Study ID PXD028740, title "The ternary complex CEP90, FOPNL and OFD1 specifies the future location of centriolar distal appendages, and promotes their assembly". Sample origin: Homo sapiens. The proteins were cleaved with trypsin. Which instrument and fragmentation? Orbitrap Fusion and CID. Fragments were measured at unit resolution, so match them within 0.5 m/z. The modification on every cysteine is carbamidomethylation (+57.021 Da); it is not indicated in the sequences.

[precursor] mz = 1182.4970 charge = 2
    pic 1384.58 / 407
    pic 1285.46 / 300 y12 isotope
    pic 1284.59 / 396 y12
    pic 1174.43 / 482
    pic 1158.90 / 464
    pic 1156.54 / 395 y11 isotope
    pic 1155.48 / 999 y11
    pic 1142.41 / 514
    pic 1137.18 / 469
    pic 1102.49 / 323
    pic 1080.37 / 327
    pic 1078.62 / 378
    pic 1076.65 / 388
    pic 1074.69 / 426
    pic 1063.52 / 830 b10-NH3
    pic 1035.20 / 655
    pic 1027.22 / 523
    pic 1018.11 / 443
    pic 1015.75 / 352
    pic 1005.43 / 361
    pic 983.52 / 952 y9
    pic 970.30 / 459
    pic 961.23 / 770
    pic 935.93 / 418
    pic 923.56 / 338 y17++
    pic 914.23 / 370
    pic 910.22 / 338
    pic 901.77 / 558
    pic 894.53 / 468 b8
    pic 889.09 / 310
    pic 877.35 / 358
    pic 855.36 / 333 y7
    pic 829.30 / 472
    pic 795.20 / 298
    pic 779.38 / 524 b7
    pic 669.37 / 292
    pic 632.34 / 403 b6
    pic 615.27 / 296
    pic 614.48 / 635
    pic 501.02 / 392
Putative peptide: NSESTLFDSVEGDGAM(ox)M(ox)EEGVK
ID confidence: 90%
Molecular formula: C95H150N24O42S2; Monoisotopic mass: 2362.9781 Da; Intensity explained: 32%; Species: Homo sapiens; Observed mass: 2362.979 Da